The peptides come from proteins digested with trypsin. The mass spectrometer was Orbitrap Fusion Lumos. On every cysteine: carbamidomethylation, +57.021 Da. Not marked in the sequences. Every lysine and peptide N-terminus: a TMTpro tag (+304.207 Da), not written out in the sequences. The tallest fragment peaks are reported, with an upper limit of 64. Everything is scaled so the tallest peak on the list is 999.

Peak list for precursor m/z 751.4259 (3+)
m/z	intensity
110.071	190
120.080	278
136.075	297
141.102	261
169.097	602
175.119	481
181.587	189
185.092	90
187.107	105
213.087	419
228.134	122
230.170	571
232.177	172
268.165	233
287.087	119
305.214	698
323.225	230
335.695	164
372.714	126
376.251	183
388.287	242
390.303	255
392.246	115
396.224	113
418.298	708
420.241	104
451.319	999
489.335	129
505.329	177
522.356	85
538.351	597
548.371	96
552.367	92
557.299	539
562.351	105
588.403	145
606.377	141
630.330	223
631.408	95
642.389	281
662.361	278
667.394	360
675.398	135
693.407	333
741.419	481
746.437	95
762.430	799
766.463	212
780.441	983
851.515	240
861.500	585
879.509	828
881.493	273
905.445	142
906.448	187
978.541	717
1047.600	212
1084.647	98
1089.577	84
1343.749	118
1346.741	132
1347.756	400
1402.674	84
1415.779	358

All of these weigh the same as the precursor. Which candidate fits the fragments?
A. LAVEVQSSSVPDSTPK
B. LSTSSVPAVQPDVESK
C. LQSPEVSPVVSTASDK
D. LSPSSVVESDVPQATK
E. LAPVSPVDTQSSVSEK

The answer is B.

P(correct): 0.99
Peak assignments: PA-CO internal (141.10), PA internal (169.10), PD-CO internal (185.09), SV internal (187.11), PD internal (213.09), VQ internal (228.13), VPA internal (268.17), cleaved tag (305.21), a1 (390.30), PAVQ internal (396.22), b1 (418.30), y1 (451.32), b2 (505.33), y2 (538.35), b3 (606.38), y3 (667.39), b4-H2O (675.40), b4 (693.41), b5-H2O (762.43), y4 (766.46), b5 (780.44), a6 (851.52), b6-H2O (861.50), b6 (879.51), y5 (881.49), y6 (978.54), b8 (1047.60), y7-NH3 (1089.58)